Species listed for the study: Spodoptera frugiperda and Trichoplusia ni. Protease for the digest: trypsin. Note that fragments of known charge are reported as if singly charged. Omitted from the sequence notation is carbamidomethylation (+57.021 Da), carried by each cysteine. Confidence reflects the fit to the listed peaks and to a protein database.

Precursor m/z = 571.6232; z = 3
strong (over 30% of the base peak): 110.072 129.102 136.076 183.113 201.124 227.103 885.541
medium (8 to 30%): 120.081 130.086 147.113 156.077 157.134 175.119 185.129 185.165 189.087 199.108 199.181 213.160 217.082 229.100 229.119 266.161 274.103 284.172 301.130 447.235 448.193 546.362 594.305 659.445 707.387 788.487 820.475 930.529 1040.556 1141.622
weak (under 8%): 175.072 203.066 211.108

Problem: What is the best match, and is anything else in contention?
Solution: EVLDSEGYLLFYHK, probability 0.99

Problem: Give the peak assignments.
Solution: 147.113 [y1] | 284.172 [y2] | 447.235 [y3] | 594.305 [y4] | 707.387 [y5] | 820.475 [y6] | 1040.556 [y8] | 229.119 [b2] | 129.102 [y1-H2O] | 130.086 [y1-NH3] | 266.161 [y2-H2O] | 211.108 [b2-H2O] | 201.124 [a2] | 175.072 [DS-CO internal] | 185.165 [VL-CO internal] | 189.087 [SE-CO internal] | 203.066 [DS internal] | 213.160 [VL internal] | 217.082 [SE internal] | 274.103 [SEG internal] | 301.130 [YH internal] | 110.072 [immonium H] | 120.081 [immonium F] | 136.076 [immonium Y]